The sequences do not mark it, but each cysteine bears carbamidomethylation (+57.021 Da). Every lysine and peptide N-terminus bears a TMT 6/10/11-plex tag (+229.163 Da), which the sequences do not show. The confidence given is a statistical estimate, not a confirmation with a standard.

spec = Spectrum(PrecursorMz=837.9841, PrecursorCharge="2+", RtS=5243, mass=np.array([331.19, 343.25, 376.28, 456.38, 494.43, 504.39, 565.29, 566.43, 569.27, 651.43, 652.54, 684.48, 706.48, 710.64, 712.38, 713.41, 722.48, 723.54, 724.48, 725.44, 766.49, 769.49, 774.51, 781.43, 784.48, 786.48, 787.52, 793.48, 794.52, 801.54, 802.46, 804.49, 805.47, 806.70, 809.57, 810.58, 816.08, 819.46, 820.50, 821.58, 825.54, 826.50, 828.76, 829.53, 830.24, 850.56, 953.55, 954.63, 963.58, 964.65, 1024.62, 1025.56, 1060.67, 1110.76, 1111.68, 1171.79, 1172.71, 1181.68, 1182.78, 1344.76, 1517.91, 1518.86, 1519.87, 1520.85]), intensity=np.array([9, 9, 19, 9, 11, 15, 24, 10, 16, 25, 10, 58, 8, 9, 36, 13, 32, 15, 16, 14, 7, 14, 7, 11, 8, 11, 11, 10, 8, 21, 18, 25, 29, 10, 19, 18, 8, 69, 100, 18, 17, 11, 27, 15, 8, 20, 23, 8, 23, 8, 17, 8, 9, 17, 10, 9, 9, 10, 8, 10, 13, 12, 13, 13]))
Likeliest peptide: TYAFLQAFQK
Estimated confidence: 99%
Elemental formula: C75[13C]8H125N15[15N]2O19; Matched intensity: 43%; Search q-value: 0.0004; Protein match: DUF3887 domain-containing protein (Synpcc7942_0593, Q31QP4); Protein's organism: Synechococcus elongatus; Measured neutral mass: 1673.954 Da; Residues the ladder does not order: none
Labelled peaks:
- a4, 684.48
- b4, 712.38
- y4, 722.48
- y3, 651.43
- b3, 565.29
- b6, 953.55
- y6, 963.58
- y5, 850.56
- y1, 376.28
- b7, 1024.62
- b5, 825.54
- y7, 1110.76
- y4 iso1, 723.54
- y2, 504.39
- b4 iso1, 713.41
- b5 iso1, 826.50
- b2, 494.43
- b3 iso1, 566.43
- y3 iso1, 652.54
- y7 iso1, 1111.68
- y8, 1181.68
- y9, 1344.76
- b1, 331.19
- b8, 1171.79
- y6 iso1, 964.65
- b7 iso1, 1025.56
- b6 iso1, 954.63
- y8 iso1, 1182.78

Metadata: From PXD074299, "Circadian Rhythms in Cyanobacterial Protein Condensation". Species sampled: Synechococcus elongatus PCC 7942 = FACHB-805. The study asks how the circadian clock controls glycogen metabolism in the cyanobacterium Synechococcus elongatus PCC 7942, focusing on rhythmic condensation of glycogen synthase GlgA. Cells collected at dawn and dusk were separated into insoluble pellet and soluble supernatant fractions, and their proteomes were compared by TMT-labelled quantitative proteomics. Experimental condition: strain: PCC 7942; time: dusk; extract: soluble supernatant fraction. Cleaved with trypsin. The instrument was Orbitrap Fusion Lumos, and the fragmentation method was CID. MS2 resolution: low (0.5 m/z tolerance).